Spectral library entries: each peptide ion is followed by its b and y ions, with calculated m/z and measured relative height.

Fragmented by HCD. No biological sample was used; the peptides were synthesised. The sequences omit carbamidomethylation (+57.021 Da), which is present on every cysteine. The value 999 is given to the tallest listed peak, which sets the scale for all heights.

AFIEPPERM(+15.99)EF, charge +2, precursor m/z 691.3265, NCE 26
166.086 20 y1
219.113 350 b2
332.197 280 b3
412.684 20 y6²⁺
461.210 809 y7²⁺
525.732 10 y8²⁺
558.292 10 b5
582.274 20 y9²⁺
598.265 20 y4
608.787 10 b10²⁺
824.361 100 y6
921.413 999 y7
1050.456 200 y8
1163.540 60 y9

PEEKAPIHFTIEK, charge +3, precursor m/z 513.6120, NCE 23
147.113 666 y1
227.103 333 b2
387.711 333 y6²⁺
451.740 666 b8²⁺
637.356 666 y5
656.867 999 y11²⁺
696.862 999 b12²⁺
721.388 333 y12²⁺

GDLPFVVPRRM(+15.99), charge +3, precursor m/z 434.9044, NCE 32
166.053 30 y1
173.056 60 b2
286.140 30 b3
288.158 10 y4²⁺
337.692 20 y5²⁺
387.226 130 y6²⁺
460.760 390 y7²⁺
509.287 999 y8²⁺
565.829 80 y9²⁺
575.308 20 y4
773.445 10 y6

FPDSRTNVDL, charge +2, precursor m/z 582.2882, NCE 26
132.102 130 y1
245.128 120 b2
247.129 240 y2
360.155 50 b3
409.693 100 b7²⁺
459.227 140 b8²⁺
508.754 999 y9²⁺
516.741 669 b9²⁺
804.421 140 y7
818.379 110 b7
917.448 280 b8
919.448 509 y8
1016.501 340 y9
1032.474 150 b9